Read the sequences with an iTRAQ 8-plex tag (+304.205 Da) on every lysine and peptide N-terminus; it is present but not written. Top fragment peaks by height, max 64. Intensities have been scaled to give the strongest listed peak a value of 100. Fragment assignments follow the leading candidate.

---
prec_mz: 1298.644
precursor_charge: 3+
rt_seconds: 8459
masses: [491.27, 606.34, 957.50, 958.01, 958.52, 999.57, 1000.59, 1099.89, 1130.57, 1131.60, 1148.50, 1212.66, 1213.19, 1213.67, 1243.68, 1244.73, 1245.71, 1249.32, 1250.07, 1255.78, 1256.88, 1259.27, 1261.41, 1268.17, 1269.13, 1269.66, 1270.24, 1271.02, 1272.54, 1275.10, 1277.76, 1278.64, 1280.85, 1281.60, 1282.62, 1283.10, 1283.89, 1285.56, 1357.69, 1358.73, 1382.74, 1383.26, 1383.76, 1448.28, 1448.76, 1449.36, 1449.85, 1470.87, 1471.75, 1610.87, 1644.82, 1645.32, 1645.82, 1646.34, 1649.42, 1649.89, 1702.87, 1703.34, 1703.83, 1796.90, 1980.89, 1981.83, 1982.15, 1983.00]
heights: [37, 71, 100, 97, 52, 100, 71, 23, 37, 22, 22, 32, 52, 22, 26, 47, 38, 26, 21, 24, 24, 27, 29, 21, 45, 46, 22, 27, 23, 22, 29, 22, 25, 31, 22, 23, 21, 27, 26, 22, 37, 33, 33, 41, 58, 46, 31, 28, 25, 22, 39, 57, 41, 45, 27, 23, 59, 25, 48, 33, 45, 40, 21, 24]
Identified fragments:
* 999.57 = y8
* 1130.57 = y9
* 1244.73 = y10
* 1357.69 = y11
* 1470.87 = y12
* 1980.89 = y16
* 1644.82 = y24^2+
* 491.27 = b2
* 606.34 = b3
* 957.50 = b11^2+
* 1148.50 = b14^2+
* 1212.66 = b15^2+
* 1269.13 = b16^2+
* 1382.74 = b18^2+
* 1448.28 = b19^2+
* 1000.59 = y8 iso1
* 1131.60 = y9 iso1
* 1245.71 = y10 iso1
* 1358.73 = y11 iso1
* 1471.75 = y12 iso1
* 1981.83 = y16 iso1
First choice: ADN[+0.9840]NFNKEQQN[+0.9840]AFYEILNMPNLNEEQR, probability 0.35; alternatively ADN[+0.9840]NFNKEQ[+0.9840]QNAFYEILNMPNLNEEQR, probability 0.10; alternatively ADN[+0.9840]NFN[+0.9840]KEQQNAFYEILNMPNLNEEQR, probability 0.10; alternatively ADN[+0.9840]NFNKEQQ[+0.9840]NAFYEILNMPNLNEEQR, probability 0.05
The doubt is over which residue is modified.

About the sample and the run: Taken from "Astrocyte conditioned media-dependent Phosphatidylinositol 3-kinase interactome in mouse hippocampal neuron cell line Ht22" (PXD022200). Source species: Mus musculus. Sample details: strain: Ht22; material: cells; extract: PI3K p85 immunoprecipitate; mixed channels: astrocyte conditioned media x3, cell-free media x3, blocking-peptide negative control. Proteins were digested with trypsin. Instrument used: Orbitrap Fusion. Fragmentation used: CID. Fragment m/z values are accurate only to about 0.5.